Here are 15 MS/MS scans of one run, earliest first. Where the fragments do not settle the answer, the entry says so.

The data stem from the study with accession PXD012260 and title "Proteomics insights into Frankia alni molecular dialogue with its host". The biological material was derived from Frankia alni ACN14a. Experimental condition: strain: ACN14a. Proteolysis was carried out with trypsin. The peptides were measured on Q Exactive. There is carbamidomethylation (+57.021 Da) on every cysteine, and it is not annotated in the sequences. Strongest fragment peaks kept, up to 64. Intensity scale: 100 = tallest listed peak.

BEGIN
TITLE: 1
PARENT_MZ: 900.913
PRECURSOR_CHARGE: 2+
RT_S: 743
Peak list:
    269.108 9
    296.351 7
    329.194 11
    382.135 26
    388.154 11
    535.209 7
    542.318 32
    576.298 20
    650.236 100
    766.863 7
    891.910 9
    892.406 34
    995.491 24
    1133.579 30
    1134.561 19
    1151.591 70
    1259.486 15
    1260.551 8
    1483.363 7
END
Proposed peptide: HMHEDPSVPNDGRPGR
Posterior probability: 90%
Protein match: Methionine aminopeptidase (map, Q0RJD0)
Protein positions: 178-193
Fragment annotation:
329.19: y3
542.32: y5
1151.59: y11
576.30: y11²⁺
766.86: y14²⁺
269.11: b2
535.21: b4
650.24: b5
1133.58: y11-H2O
1134.56: y11-NH3
388.15: b3-H2O
891.91: p-H2O²⁺
892.41: p-NH3²⁺
382.14: HED internal

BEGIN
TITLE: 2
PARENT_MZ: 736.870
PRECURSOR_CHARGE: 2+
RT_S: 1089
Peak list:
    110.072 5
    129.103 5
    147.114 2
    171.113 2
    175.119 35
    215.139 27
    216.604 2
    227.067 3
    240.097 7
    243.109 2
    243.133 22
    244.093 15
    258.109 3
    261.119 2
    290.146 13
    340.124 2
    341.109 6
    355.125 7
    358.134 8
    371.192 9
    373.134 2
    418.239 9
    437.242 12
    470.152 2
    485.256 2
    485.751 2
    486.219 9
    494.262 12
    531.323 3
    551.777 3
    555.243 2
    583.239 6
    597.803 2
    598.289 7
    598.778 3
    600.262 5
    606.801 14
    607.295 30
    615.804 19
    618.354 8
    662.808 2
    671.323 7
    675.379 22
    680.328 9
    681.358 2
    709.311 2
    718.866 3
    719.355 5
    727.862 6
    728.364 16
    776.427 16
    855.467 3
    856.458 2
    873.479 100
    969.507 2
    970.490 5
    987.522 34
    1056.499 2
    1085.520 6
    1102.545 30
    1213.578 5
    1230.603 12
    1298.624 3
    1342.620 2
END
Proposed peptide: LEQDNPTGSIKDR
Posterior probability: 99%
Protein match: O-phosphoserine sulfhydrylase (cysM, Q0RQL8)
Protein positions: 33-45
Fragment annotation:
175.12: y1
290.15: y2
418.24: y3
531.32: y4
618.35: y5
675.38: y6
776.43: y7
873.48: y8
437.24: y8²⁺
987.52: y9
494.26: y9²⁺
1102.55: y10
551.78: y10²⁺
1230.60: y11
615.80: y11²⁺
680.33: y12²⁺
243.13: b2
371.19: b3
486.22: b4
600.26: b5
1298.62: b12
855.47: y8-H2O
856.46: y8-NH3
969.51: y9-H2O
970.49: y9-NH3
485.26: y9-H2O²⁺
485.75: y9-NH3²⁺
1085.52: y10-NH3
1213.58: y11-NH3
606.80: y11-H2O²⁺
607.30: y11-NH3²⁺
1342.62: y12-NH3
671.32: y12-H2O²⁺
583.24: b5-NH3
215.14: a2
727.86: p-H2O²⁺
240.10: EQ-H2O internal
244.09: QD internal
258.11: EQ internal
355.13: EQD-H2O internal
358.13: QDN internal
373.13: EQD internal

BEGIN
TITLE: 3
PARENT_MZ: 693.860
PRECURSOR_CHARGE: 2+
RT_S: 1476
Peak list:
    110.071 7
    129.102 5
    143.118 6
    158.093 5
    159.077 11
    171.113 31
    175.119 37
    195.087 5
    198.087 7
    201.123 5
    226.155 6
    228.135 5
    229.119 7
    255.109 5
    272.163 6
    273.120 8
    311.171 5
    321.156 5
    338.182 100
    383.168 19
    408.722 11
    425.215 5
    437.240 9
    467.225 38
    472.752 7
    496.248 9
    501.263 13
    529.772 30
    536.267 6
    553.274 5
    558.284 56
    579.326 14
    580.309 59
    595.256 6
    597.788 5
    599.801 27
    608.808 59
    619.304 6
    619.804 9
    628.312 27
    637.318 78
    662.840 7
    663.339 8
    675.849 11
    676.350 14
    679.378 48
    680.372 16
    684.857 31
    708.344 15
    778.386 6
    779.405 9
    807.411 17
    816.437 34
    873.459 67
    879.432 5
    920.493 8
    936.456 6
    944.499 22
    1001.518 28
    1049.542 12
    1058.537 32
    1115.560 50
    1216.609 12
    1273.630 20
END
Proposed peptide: IGTGGGAGHVIEYR
Posterior probability: 99%
Protein match: 3-isopropylmalate dehydratase large subunit (leuC, Q0RDK7)
Protein positions: 191-204
Fragment annotation:
175.12: y1
338.18: y2
467.23: y3
580.31: y4
679.38: y5
816.44: y6
873.46: y7
944.50: y8
472.75: y8²⁺
1001.52: y9
501.26: y9²⁺
1058.54: y10
529.77: y10²⁺
1115.56: y11
558.28: y11²⁺
1216.61: y12
608.81: y12²⁺
1273.63: y13
637.32: y13²⁺
171.11: b2
272.16: b3
708.34: b9
807.41: b10
920.49: b11
1049.54: b12
158.09: y1-NH3
321.16: y2-NH3
599.80: y12-H2O²⁺
628.31: y13-H2O²⁺
311.17: b4-H2O
425.22: b6-H2O
496.25: b7-H2O
553.27: b8-H2O
143.12: a2
684.86: p-H2O²⁺
159.08: GT internal
195.09: GH internal
273.12: GTGG internal
110.07: Imm-H

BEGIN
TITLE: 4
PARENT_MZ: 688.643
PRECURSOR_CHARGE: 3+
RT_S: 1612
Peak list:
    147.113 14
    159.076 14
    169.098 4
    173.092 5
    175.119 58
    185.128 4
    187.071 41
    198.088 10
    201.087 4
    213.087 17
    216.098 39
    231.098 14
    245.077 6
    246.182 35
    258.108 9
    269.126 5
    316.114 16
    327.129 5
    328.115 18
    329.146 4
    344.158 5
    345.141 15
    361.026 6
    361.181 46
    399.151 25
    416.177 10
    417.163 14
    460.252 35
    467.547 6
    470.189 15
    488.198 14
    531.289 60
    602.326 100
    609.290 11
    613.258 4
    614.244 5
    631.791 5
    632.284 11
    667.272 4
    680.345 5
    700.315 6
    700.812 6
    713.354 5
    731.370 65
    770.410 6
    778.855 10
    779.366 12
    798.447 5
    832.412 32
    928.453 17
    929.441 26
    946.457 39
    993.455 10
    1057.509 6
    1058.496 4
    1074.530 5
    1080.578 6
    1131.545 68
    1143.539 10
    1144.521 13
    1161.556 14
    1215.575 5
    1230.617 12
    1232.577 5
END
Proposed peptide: no reliable match

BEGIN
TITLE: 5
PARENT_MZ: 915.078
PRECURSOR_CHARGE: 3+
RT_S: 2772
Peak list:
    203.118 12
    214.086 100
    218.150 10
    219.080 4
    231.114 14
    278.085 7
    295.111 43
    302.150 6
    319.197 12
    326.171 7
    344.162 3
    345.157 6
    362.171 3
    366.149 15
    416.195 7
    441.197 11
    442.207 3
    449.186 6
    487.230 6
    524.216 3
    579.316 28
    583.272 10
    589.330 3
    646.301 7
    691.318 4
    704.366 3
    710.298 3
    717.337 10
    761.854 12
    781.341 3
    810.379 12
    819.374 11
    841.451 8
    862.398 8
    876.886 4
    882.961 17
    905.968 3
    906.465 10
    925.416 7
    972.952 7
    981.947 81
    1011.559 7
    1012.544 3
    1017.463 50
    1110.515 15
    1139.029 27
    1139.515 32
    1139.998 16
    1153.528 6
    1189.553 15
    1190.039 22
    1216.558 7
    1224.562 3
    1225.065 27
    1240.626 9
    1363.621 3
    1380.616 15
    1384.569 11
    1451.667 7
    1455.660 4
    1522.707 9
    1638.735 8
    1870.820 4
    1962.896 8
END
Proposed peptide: no confident match

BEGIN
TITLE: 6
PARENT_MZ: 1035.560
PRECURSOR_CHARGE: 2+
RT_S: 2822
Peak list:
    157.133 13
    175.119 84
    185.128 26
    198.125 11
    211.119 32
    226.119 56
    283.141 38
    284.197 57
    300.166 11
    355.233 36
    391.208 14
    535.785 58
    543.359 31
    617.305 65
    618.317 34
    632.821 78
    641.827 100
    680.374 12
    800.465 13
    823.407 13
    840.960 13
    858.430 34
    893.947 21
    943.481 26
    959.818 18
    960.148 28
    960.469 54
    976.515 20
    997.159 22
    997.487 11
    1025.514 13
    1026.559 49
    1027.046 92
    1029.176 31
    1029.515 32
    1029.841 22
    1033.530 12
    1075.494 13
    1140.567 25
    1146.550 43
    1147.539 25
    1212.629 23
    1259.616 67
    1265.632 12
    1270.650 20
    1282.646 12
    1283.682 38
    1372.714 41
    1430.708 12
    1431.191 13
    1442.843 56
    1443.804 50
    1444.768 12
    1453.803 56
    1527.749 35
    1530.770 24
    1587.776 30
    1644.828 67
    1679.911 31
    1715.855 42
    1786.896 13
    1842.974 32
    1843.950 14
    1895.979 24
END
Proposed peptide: ARYPEGLANQGIGAELIAAR
Posterior probability: 90%
Protein match: 3-ketoacyl-CoA thiolase (Thiolase I, acetyl-CoA transferase) (fadA, Q0RG14)
Protein positions: 142-161
Fragment annotation:
175.12: y1
543.36: y5
800.47: y8
1283.68: y13
1453.80: y15
1679.91: y17
1842.97: y18
391.21: b3
617.31: b5
858.43: b8
1270.65: b12
1527.75: b15
1895.98: b19
300.17: y3-NH3
211.12: b2-NH3
1026.56: p-H2O²⁺
1027.05: p-NH3²⁺
Likely also present: AIVAAGGSAIIADLNDERGEK (2+, m/z 1035.55): b2 185.13, b3 284.20, b4 355.23, y5 618.32, y8 960.47, y9 1075.49, y11 1259.62, y14 1530.77, y17 1715.86, y18 1786.90

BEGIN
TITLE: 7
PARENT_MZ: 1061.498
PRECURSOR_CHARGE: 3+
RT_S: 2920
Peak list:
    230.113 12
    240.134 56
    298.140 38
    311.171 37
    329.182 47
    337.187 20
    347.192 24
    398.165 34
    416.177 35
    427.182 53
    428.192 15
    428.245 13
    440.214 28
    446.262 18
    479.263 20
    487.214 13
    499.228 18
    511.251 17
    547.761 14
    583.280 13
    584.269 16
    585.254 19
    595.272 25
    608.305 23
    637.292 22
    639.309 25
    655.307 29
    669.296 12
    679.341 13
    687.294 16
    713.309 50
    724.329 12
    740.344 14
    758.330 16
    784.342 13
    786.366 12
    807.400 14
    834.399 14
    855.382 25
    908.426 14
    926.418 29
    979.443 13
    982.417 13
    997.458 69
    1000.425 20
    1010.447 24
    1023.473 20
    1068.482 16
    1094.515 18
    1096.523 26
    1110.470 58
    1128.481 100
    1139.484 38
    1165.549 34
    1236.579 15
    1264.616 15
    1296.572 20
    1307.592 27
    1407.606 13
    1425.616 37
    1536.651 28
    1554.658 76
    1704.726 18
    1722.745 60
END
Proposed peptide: none found

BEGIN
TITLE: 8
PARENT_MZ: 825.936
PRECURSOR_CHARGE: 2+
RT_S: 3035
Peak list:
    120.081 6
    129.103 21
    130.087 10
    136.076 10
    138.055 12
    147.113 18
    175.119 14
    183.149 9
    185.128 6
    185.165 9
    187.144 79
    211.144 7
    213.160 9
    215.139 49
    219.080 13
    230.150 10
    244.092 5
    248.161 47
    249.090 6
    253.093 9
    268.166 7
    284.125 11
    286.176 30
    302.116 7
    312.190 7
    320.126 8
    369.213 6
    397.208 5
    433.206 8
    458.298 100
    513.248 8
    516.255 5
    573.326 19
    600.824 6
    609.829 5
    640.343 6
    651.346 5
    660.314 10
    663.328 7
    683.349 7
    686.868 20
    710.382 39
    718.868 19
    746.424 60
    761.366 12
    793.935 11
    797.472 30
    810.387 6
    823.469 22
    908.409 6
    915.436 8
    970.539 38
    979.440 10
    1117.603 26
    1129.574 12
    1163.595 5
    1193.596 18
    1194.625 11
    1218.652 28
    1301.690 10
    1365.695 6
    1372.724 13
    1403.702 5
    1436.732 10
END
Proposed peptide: TLAM[Oxidation]TFFIHDPITK
Posterior probability: 99%
Fragment annotation:
147.11: y1
248.16: y2
458.30: y4
573.33: y5
710.38: y6
823.47: y7
970.54: y8
1117.60: y9
1218.65: y10
609.83: y10²⁺
1365.70: y11
683.35: y11²⁺
1436.73: y12
718.87: y12²⁺
215.14: b2
286.18: b3
1403.70: b12
129.10: y1-H2O
130.09: y1-NH3
230.15: y2-H2O
600.82: y10-H2O²⁺
1301.69: y11-CH4SO
651.35: y11-CH4SO²⁺
1372.72: y12-CH4SO
686.87: y12-CH4SO²⁺
268.17: b3-H2O
369.21: b4-CH4SO
516.26: b5-H2O
810.39: b7-H2O
1129.57: b10-CH4SO
187.14: a2
793.94: p-CH4SO²⁺
183.15: PI-CO internal
185.13: LA internal
211.14: PI internal
219.08: AM[Oxidation] internal
249.09: M[Oxidation]T internal
253.09: HD internal
302.12: AM[Oxidation]T-H2O internal
312.19: PIT internal
320.13: AM[Oxidation]T internal
513.25: FIHD internal
120.08: Imm-F

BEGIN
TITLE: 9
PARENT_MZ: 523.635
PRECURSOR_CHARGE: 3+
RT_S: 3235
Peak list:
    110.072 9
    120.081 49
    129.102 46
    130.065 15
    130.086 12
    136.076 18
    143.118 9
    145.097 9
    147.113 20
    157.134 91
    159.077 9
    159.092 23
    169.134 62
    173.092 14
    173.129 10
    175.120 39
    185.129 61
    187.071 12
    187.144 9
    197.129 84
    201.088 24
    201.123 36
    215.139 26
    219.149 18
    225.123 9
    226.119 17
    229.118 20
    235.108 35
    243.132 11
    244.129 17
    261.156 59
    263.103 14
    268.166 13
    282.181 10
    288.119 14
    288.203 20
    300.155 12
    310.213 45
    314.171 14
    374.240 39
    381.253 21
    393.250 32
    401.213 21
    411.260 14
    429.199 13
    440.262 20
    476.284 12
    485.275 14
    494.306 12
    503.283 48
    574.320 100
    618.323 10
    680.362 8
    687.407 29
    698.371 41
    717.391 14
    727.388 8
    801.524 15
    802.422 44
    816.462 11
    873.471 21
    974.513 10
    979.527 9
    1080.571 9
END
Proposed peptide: LAPVLTTADLAELNK
Posterior probability: 99%
Protein match: Amino acid ABC transporter amino acid-binding protein (FRAAL6729, Q0RB36)
Protein positions: 276-290
Fragment annotation:
147.11: y1
261.16: y2
374.24: y3
503.28: y4
574.32: y5
687.41: y6
802.42: y7
873.47: y8
974.51: y9
185.13: b2
282.18: b3
381.25: b4
129.10: y1-H2O
130.09: y1-NH3
244.13: y2-NH3
485.28: y4-H2O
157.13: a2
268.17: APV internal
288.12: TAD internal
300.16: ADL internal
310.21: PVL internal
314.17: LAE internal
411.26: PVLT internal
429.20: DLAE internal

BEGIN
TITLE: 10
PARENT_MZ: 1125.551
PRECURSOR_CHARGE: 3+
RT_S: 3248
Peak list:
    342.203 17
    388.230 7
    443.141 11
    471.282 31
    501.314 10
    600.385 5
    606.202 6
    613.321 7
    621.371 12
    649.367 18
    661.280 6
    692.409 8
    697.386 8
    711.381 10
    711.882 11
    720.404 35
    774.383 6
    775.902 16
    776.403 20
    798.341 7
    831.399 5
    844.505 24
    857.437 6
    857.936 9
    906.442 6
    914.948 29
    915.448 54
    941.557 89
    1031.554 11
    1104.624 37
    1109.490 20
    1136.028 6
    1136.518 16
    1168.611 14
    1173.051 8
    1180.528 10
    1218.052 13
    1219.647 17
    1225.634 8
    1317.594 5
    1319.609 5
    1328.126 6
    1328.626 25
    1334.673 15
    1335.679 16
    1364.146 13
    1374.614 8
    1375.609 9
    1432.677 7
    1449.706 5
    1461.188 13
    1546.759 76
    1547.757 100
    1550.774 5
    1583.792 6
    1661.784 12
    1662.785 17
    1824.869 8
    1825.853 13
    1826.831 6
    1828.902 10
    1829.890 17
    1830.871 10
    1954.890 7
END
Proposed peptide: no peptide assigned

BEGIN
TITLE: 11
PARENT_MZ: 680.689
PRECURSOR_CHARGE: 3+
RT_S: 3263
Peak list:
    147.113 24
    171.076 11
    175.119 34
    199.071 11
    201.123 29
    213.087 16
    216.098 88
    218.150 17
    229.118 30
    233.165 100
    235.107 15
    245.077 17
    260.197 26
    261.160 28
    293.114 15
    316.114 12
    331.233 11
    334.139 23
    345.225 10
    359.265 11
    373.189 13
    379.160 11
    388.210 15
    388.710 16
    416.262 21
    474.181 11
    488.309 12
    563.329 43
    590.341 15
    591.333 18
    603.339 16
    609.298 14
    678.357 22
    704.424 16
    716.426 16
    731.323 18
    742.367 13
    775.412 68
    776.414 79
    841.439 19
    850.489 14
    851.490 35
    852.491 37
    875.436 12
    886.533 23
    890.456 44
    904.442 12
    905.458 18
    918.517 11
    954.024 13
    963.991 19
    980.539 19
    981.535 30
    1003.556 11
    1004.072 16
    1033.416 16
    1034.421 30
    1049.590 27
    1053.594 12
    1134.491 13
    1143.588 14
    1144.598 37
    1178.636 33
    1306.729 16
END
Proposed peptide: IFSADEAKEYGLIDEVIK
Posterior probability: 99%
Protein match: ATP-dependent Clp protease proteolytic subunit (clpP, Q0RPH2)
Protein positions: 198-215
Fragment annotation:
147.11: y1
260.20: y2
359.27: y3
488.31: y4
603.34: y5
716.43: y6
886.53: y8
1049.59: y9
1178.64: y10
1306.73: y11
890.46: y16²⁺
963.99: y17²⁺
261.16: b2
233.17: a2
316.11: ADE internal
Likely also present: GTTHWFDMGVEPDFAAVR (3+, m/z 679.32): y1 175.12, y3 345.23, y4 416.26, y5 563.33, y6 678.36, y7 775.41, b9 1033.42

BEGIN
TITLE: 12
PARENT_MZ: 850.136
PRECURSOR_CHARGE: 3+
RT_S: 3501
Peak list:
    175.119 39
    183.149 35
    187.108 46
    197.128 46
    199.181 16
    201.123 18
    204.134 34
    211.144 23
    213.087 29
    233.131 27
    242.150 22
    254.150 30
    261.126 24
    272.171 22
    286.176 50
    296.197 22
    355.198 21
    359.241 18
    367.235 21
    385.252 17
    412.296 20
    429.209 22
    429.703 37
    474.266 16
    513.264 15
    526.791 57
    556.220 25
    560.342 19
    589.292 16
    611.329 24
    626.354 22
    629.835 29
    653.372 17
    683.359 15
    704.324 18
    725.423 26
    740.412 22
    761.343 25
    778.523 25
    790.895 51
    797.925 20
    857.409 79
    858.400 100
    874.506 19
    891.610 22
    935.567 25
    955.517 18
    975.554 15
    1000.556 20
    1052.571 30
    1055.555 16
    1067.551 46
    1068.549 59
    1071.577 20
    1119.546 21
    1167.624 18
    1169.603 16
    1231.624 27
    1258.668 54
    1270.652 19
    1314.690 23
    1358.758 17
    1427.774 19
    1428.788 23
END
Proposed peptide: no reliable match

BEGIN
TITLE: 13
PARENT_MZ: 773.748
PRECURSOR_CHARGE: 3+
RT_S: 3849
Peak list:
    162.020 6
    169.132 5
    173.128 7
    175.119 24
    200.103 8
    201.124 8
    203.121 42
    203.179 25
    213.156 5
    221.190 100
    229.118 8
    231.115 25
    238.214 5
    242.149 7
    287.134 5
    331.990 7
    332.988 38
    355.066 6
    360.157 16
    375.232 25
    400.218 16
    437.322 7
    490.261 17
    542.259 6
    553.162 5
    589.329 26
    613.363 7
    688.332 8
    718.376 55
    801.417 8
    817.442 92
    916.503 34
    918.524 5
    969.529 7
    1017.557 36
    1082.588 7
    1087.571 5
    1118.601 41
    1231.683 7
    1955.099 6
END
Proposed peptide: no reliable match
Part of the spectrum fits: MVESLQISAQLTTVVEVDVTR (3+, m/z 773.41): y1 175.12, b2 231.12, b3 360.16, y3 375.23, y4 490.26, y5 589.33, b6 688.33, y6 718.38, b7 801.42, y7 817.44, y9 1017.56, y10 1118.60, y11 1231.68

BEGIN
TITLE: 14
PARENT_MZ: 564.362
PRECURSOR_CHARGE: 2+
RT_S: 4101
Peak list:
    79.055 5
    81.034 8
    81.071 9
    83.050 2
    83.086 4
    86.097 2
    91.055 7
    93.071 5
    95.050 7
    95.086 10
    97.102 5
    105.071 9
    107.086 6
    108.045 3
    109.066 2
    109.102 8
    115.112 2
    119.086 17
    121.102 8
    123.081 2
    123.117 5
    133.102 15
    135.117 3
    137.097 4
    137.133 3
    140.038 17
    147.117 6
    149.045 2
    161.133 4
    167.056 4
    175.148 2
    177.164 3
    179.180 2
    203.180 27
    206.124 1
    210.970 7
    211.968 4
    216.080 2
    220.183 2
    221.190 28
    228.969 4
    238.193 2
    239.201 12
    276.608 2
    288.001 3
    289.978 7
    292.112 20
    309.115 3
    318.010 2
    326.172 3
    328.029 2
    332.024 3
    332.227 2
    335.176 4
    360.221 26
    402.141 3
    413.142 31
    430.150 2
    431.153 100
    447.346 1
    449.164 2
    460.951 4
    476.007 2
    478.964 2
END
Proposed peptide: no confident match

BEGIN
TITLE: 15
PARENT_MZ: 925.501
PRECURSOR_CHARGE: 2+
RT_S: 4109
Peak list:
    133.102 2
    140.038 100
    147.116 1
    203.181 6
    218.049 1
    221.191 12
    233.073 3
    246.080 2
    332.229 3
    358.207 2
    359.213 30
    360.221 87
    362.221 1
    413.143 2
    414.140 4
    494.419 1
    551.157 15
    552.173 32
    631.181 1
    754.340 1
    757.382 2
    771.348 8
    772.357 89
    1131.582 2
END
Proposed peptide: not identified